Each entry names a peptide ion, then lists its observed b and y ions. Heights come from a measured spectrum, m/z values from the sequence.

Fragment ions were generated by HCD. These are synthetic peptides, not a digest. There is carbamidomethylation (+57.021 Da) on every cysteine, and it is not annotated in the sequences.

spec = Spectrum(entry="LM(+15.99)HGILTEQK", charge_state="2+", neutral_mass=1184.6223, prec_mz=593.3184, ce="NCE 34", mz=np.array([147.113,261.127,275.171,398.186,404.214,455.207,463.259,505.262,536.776,568.291,618.346,681.375,731.430,782.423,788.451,911.466,925.510]), intensity=np.array([36,11,33,10,10,18,100,35,11,26,33,10,17,2,76,6,69]), assignment=["y1","b2","y2","b3","y3","b4","y8++","y4","y9++","b5","y5","b6","y6","b7","y7","b8","y8"])

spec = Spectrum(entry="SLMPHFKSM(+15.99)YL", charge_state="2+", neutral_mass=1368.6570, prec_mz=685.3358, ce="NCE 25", mz=np.array([201.123,295.165,332.164,471.231,519.758,538.257,566.276,585.278,619.788,657.328,713.344,804.396,941.455,1038.508,1075.506,1169.548]), intensity=np.array([36,12,9,16,100,6,5,26,25,7,4,10,7,60,8,4]), assignment=["b2","y2","b3","y7++","y8++","b9++","b5","y9++","b10++","y5","b6","y6","y7","y8","b9","y9"])

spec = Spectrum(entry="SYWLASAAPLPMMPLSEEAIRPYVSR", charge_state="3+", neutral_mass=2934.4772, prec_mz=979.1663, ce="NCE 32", mz=np.array([175.119,251.103,437.182,550.266,708.335,758.910,779.372,824.430,850.409,938.476,961.558,995.018,1043.545,1079.063,1090.600,1114.582,1158.098,1193.616,1250.159,1516.812]), intensity=np.array([4,4,18,5,2,4,2,2,3,23,2,3,100,34,1,16,26,22,5,2]), assignment=["y1","b2","b3","b4","b6","y13++","b7","y14++","b8","y16++","y8","y17++","y18++","y19++","y9","y20++","y21++","y22++","y23++","y13"])

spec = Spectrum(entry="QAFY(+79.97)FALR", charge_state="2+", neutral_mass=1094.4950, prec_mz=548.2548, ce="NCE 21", mz=np.array([175.119,200.103,288.203,347.171,359.240,448.707,484.225,506.309,749.338,896.407,967.444]), intensity=np.array([11,8,9,2,15,100,3,29,23,18,3]), assignment=["y1","b2","y2","b3","y3","y6++","y7++","y4","y5","y6","y7"])

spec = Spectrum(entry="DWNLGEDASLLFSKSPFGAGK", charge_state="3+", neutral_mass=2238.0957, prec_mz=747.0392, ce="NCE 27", mz=np.array([147.113,204.134,302.114,332.193,416.156,513.274,529.241,569.816,576.314,586.262,626.358,663.346,669.874,705.393,762.906,791.441,827.428,855.938,878.473,912.481,969.502,1025.542,1138.625,1251.710]), intensity=np.array([3,4,34,3,32,3,7,3,7,2,2,6,3,8,11,2,11,100,8,33,51,11,6,2]), assignment=["y1","y2","b2","y4","b3","y10++","b4","y11++","y6","b5","y12++","y7","y13++","y14++","y15++","y8","y16++","y17++","y9","y18++","y19++","y10","y11","y12"])

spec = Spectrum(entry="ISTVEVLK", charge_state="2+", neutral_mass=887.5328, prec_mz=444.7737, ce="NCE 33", mz=np.array([147.113,201.123,260.197,302.171,359.265,401.239,488.308,530.282,587.376,629.350,688.424,775.456]), intensity=np.array([23,30,29,1,22,4,24,2,19,3,52,100]), assignment=["y1","b2","y2","b3","y3","b4","y4","b5","y5","b6","y6","y7"])

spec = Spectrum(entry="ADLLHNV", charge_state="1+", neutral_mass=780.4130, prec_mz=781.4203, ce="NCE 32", mz=np.array([187.071,232.129,300.155,369.188,413.239,482.272,550.298,595.356,664.341,710.383]), intensity=np.array([1,11,37,100,8,12,49,10,28,2]), assignment=["b2","y2","b3","y3","b4","y4","b5","y5","b6","y6"])

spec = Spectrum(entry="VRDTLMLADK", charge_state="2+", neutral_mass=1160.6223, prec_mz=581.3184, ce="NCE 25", mz=np.array([147.113,256.177,262.140,333.177,358.692,371.204,415.234,446.261,508.266,577.301,585.336,716.376,791.433,829.460,900.497,906.460,1015.524]), intensity=np.array([100,11,74,34,5,8,18,21,5,8,16,55,8,84,79,16,97]), assignment=["y1","b2","y2","y3","b6++","b3","b7++","y4","b9++","y5","b5","b6","y7","b7","b8","y8","b9"])

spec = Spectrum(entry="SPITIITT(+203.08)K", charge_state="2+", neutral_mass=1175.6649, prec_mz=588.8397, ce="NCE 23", mz=np.array([147.113,185.092,298.176,399.224,451.240,512.308,552.288,625.392,665.372,726.440,778.456,879.503,992.587]), intensity=np.array([7,95,100,75,5,65,29,78,81,24,51,89,32]), assignment=["y1","b2","b3","b4","y2","b5","y3","b6","y4","b7","y5","y6","y7"])

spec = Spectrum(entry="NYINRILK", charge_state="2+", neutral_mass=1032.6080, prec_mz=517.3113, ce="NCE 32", mz=np.array([147.113,260.197,278.114,331.174,373.281,378.758,391.198,444.259,460.290,529.382,643.425,661.342,756.509,774.426,887.510,919.572]), intensity=np.array([24,14,26,7,2,8,9,2,18,6,58,19,100,19,16,12]), assignment=["y1","y2","b2","b5++","y3","y6++","b3","b7++","y7++","y4","y5","b5","y6","b6","b7","y7"])

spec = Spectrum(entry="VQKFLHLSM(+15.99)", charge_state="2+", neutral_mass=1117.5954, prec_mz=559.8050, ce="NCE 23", mz=np.array([166.053,228.134,253.085,356.229,366.169,433.766,446.241,477.282,503.228,503.298,510.271,753.441,763.381,866.525,891.476,953.557,1019.534]), intensity=np.array([39,58,36,6,20,4,17,13,30,8,32,23,38,32,100,18,3]), assignment=["y1","b2","y2","b3","y3","b7++","y7++","b8++","y4","b4","y8++","b6","y6","b7","y7","b8","y8"])

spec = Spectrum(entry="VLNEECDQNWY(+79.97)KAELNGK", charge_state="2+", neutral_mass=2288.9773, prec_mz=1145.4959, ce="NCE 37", mz=np.array([147.113,204.134,213.160,318.177,327.203,431.261,456.245,560.304,631.341,759.436,860.345,1002.466,1188.545]), intensity=np.array([15,73,62,100,51,56,25,53,65,59,12,40,26]), assignment=["y1","y2","b2","y3","b3","y4","b4","y5","y6","y7","b7","y8","y9"])

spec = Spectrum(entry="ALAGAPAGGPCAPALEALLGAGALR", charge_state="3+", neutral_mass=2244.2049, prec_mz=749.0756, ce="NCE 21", mz=np.array([175.119,185.128,256.166,288.203,313.187,359.240,384.224,385.748,416.262,421.266,487.299,542.330,544.320,552.314,609.336,626.375,657.404,666.357,770.488,841.525,923.440,931.501,970.568,994.477,1083.652,1162.567,1251.742,1275.651,1475.731]), intensity=np.array([3,2,3,4,2,7,19,1,25,1,17,1,100,3,2,7,29,2,11,8,3,15,5,11,1,5,2,2,3]), assignment=["y1","b2","b3","y2","b4","y3","b5","y8++","y4","y9++","y5","y11++","y6","b7","b8","y13++","y7","b9","y8","y9","b11","y20++","y10","b12","y11","b14","y13","b15","b17"])